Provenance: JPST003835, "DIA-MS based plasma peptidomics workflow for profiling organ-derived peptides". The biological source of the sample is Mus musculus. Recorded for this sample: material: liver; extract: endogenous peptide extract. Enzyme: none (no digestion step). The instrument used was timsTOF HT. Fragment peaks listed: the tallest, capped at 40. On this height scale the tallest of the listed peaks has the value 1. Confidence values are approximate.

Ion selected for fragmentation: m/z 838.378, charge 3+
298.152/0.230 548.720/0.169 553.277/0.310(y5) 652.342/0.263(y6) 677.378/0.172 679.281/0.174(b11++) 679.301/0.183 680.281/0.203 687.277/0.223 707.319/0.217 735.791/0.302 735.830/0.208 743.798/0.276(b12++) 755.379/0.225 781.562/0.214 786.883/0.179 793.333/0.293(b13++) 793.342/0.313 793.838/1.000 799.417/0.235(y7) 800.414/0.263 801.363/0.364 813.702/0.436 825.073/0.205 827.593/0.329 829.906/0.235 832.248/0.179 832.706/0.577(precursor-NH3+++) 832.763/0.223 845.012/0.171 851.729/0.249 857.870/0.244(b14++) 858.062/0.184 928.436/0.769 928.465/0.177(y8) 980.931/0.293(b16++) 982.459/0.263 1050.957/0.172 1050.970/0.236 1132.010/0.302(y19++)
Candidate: [Acetyl]-AHYHDNYGKNDEVEFVRTGYG, probable, 90%
Mods: acetylation on the N-terminus; Chemical formula: C111H153N31O37; Share of listed intensity explained: 28%; Source protein: Uricase (Uox, P25688); Location: 2-22; Protein's organism: Mus musculus; Order not shown by the fragments: A1-H2, Y3-D11, R17-G21